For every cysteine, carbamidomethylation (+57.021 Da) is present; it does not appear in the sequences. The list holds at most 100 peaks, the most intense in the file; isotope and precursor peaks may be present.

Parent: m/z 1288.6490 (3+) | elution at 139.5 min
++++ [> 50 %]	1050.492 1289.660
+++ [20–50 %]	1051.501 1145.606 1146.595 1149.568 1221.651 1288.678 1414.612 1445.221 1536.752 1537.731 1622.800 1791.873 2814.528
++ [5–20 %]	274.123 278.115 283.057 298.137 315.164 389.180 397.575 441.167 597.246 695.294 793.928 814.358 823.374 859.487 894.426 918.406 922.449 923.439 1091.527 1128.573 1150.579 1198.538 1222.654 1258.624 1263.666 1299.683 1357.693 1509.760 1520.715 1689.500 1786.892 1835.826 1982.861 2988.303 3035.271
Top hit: AGQVESNHVQVLCNPSASVITHSNLLQGSEGYNLIK
Confidence: uncertain
Also possible: n/a
Precursor neutral mass: 3862.925 Da
Marked peaks: 823.374 is b8, 922.449 is b9, 1050.492 is b10, 1051.501 is b10+i, 1091.527 is y10-NH3, 1149.568 is b11, 1150.579 is b11+i, 1221.651 is y11, 1222.654 is y11+i, 1536.752 is b14, 1791.873 is b17

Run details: Origin (species): Schistosoma mansoni. Sample details: material: male posterior third (back end); time: adult, 45 days after mouse infection; sex: male. The enzyme used for digestion was trypsin.